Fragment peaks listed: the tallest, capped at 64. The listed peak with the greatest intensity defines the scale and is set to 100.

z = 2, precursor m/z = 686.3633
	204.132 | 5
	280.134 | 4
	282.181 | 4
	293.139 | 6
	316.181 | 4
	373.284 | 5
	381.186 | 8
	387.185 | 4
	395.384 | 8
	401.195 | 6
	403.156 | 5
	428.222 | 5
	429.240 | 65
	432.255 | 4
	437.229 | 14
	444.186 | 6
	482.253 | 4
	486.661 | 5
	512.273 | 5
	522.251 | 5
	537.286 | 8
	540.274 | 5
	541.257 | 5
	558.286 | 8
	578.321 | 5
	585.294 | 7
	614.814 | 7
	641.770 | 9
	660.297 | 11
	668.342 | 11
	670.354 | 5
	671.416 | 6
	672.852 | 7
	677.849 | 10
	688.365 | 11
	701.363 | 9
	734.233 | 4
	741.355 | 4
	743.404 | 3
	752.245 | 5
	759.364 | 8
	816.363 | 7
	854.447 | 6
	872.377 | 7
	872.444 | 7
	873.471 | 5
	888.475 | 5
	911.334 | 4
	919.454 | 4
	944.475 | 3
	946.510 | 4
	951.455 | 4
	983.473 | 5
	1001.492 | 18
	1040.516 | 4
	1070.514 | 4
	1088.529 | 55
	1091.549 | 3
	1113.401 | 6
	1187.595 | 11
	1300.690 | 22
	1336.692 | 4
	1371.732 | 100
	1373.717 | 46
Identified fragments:
- y2, 204.132
- y4, 429.240
- y5, 558.286
- y7, 872.444
- y8, 1001.492
- y9, 1088.529
- y10, 1187.595
- y11, 1300.690
- b9, 1040.516
- y5-H2O, 540.274
- y5-NH3, 541.257
- y7-H2O, 854.447
- y7-NH3(2+), 428.222
- y8-H2O, 983.473
- y9-H2O, 1070.514
- y10-H2O(2+), 585.294
- b5-H2O, 482.253
- b6-H2O, 668.342
- p-NH3(2+), 677.849
- int. SEW, 403.156
Potential peptides:
1) ALVSEWKEPQGK (firm)
PTMs: none; Monoisotopic mass: 1370.7194 Da; Precursor mass error: -5.4 ppm; Share of listed intensity explained: 40%; Bond coverage: 9 of 11; Taxon: Mus musculus; Order not fixed by the main ion series: W6-K7, G11-K12

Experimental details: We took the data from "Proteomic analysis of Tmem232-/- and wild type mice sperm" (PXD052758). In terms of species, the sample is from Mus musculus. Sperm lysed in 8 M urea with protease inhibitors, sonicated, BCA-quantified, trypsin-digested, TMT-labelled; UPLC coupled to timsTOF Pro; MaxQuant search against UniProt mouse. Sample conditions: material: sperm from caudal epididymis; time: 8 weeks old; multiplexed genotypes: Tmem232 knockout and wild type. The proteins had been digested by trypsin. Mass spectrometer used: timsTOF Pro. These are deconvoluted peaks, so an ion of higher charge, the precursor included, can appear at its 1+ m/z.